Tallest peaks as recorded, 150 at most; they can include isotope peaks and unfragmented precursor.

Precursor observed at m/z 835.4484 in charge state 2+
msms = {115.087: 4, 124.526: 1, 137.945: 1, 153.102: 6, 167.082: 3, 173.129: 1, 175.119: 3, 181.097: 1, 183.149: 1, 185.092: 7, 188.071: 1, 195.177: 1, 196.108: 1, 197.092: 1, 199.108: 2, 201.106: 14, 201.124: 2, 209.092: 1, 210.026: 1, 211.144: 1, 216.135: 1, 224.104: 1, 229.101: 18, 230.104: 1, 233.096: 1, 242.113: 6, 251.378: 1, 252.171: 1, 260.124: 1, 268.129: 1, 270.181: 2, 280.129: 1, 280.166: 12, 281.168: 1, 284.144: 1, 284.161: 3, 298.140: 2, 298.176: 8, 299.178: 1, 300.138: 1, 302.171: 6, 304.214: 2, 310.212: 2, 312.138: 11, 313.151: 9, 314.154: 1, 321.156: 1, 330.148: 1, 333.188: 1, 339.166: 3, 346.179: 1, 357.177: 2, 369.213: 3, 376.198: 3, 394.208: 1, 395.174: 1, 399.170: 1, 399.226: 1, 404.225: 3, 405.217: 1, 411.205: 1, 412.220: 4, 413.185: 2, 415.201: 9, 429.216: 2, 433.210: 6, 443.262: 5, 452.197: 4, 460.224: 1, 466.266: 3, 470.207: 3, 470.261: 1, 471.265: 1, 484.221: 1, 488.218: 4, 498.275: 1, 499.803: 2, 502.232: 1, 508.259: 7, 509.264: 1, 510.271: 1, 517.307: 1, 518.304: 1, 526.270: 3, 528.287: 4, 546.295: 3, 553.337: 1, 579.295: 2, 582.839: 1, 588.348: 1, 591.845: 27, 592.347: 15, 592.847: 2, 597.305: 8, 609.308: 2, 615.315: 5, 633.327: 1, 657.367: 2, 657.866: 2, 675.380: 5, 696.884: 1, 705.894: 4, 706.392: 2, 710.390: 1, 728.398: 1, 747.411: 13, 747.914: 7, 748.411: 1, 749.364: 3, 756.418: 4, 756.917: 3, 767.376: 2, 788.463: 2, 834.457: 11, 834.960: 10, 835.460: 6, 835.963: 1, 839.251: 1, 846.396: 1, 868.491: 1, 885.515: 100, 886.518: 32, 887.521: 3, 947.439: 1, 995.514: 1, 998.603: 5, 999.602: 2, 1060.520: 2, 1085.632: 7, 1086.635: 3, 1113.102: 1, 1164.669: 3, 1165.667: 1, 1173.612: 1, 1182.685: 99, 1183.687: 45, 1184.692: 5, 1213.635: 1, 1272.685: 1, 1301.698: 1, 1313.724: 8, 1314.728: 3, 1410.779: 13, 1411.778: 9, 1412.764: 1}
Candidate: ASTPMPSIPLSALASAR, secure
Calculated monoisotopic mass: 1668.8869 Da
Explained intensity: 77%
Bonds covered: 14 of 16
Protein: Slr0442 protein (slr0442, P74375)
Protein positions: 300-316
Assigned peaks: 167.082 is internal-PS-18 | 173.129 is internal-SI-28 | 175.119 is y(1) | 181.097 is internal-TP-18 | 183.149 is internal-IP-28 | 185.092 is internal-PS | 199.108 is internal-TP | 201.106 is internal-PM-28 | 201.124 is internal-SI | 211.144 is internal-IP | 229.101 is internal-PM | 230.104 is internal-PM M+1 | 242.113 is b(3)-18 | 260.124 is b(3) | 280.166 is internal-PSI-18 | 281.168 is internal-PSI-18 M+1 | 298.176 is internal-PSI | 299.178 is internal-PSI M+1 | 312.138 is internal-TPM-18 | 330.148 is internal-TPM | 333.188 is y(3) | 339.166 is b(4)-18 | 357.177 is b(4) | 369.213 is internal-PLSA | 404.225 is y(4) | 413.185 is internal-PMPS | 429.216 is internal-MPSI | 443.262 is y(9)^2 | 460.224 is a(5) | 470.207 is b(5)-18 | 488.218 is b(5) | 499.803 is y(10)^2 | 517.307 is y(5) | 526.270 is internal-PMPSI | 553.337 is internal-PLSALA | 582.839 is y(12)-18^2 | 588.348 is y(6) | 591.845 is y(12)^2 | 592.347 is y(12)^2 M+1 | 592.847 is y(12)^2 M+2 | 657.367 is y(13)^2 | 657.866 is y(13)^2 M+1 | 675.380 is y(7) | 696.884 is y(14)-18^2 | 705.894 is y(14)^2 | 706.392 is y(14)^2 M+1 | 747.411 is y(15)-18^2 | 747.914 is y(15)-18^2 M+1 | 748.411 is y(15)-18^2 M+2 | 756.418 is y(15)^2 | 756.917 is y(15)^2 M+1 | 767.376 is b(8)-18 | 788.463 is y(8) | 868.491 is y(9)-17 | 885.515 is y(9) | 886.518 is y(9) M+1 | 887.521 is y(9) M+2 | 998.603 is y(10) | 999.602 is y(10) M+1 | 1085.632 is y(11) | 1086.635 is y(11) M+1 | 1164.669 is y(12)-18 | 1165.667 is y(12)-18 M+1 | 1182.685 is y(12) | 1183.687 is y(12) M+1 | 1184.692 is y(12) M+2 | 1313.724 is y(13) | 1314.728 is y(13) M+1 | 1410.779 is y(14) | 1411.778 is y(14) M+1

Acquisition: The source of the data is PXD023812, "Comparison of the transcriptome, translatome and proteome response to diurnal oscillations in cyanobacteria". Organism(s): Synechocystis sp. PCC 6803 substr. GT-I. The sample: strain: PCC 6803 substrain GT-I; material: cells; medium: BG-11; setting: turbidostat photobioreactor, artificial day-night light regime, 7% CO2. The proteins had been digested by trypsin. MS instrument: Q Exactive HF | fragmentation: HCD.